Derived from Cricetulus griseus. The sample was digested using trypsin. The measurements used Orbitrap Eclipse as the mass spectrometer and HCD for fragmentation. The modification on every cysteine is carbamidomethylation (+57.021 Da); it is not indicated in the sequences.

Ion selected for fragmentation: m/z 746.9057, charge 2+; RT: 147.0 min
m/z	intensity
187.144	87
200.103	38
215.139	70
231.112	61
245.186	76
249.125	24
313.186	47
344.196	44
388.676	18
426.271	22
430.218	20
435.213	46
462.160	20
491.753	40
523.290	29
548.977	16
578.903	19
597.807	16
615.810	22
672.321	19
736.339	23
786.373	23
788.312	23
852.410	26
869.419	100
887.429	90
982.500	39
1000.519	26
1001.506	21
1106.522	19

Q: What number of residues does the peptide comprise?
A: 13 amino acid residues.

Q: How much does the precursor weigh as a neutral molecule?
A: Mass (neutral) 1491.797 Da, computed as (m/z − 1.00728) × 2.

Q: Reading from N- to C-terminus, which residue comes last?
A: Leucine or isoleucine, symbol L/I.

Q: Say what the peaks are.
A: {"245.186": "y2 +LL", "200.103": "b2 +QA", "313.186": "b3 +L", "426.271": "b4 +I", "887.429": "b8", "1000.519": "b9 +L", "523.290": "b5-H2O", "869.419": "b8-H2O", "982.500": "b9-H2O", "187.144": "int TL-CO", "215.139": "int TL", "231.112": "int FT-H2O", "249.125": "int FT"}

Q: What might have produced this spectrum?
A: {"QALIDMNTLFTLL": "99%"}

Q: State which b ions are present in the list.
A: b2, b3, b4, b8 and b9.

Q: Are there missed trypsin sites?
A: No.

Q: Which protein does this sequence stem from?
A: Iron-sulfur clusters transporter ABCB7, mitochondrial (Abcb7, A0A8C2MFD7), residues 436 to 448; it is shared, with other genes numbering 1.